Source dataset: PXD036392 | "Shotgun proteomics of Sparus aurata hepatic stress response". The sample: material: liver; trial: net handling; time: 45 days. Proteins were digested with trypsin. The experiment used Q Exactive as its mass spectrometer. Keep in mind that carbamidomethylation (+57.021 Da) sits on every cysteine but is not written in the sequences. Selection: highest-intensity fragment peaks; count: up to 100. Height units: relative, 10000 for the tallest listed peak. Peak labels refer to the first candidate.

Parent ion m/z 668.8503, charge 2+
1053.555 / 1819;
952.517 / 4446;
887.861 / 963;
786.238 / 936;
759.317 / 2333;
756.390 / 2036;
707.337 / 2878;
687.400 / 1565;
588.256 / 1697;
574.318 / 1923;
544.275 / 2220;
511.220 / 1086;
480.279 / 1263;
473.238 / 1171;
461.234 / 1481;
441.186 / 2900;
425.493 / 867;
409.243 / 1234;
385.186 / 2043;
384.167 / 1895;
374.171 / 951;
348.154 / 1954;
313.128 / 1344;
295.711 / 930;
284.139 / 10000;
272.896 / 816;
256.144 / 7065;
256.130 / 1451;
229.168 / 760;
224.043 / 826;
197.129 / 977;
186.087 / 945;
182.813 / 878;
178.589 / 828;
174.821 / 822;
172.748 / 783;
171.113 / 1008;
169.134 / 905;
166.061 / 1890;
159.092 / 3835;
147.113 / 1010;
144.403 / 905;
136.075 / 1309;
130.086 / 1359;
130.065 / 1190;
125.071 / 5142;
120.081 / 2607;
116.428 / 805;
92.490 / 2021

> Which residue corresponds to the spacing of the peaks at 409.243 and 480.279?
Gap 71.036: alanine (A), residue mass 71.037.

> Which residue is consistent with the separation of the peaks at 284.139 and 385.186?
Gap: 101.047 | Match: threonine (T) | Residue mass: 101.048

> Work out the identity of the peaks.
y1 at 147.113; y3 at 409.243; y4 at 480.279; y6 at 756.390; y8 at 952.517; y9 at 1053.555; b2 at 284.139; b3 at 385.186; y1-17 at 130.086; a2 at 256.144; internal PV-28 at 169.134; internal PV at 197.129; internal FEA at 348.154; internal PVFE at 473.238; internal FEAY at 511.220; internal PVFEA at 544.275; internal PVFEAY at 707.337; immonium F at 120.081; immonium Y at 136.075; immonium W at 159.092

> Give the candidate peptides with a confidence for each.
- PWTPVFEAYVK (99%)

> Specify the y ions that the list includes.
y1, y3, y4, y6, y8 and y9.

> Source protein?
phosphoethanolamine N-methyltransferase (pmt, A0A671VYI3), residues 393 to 403.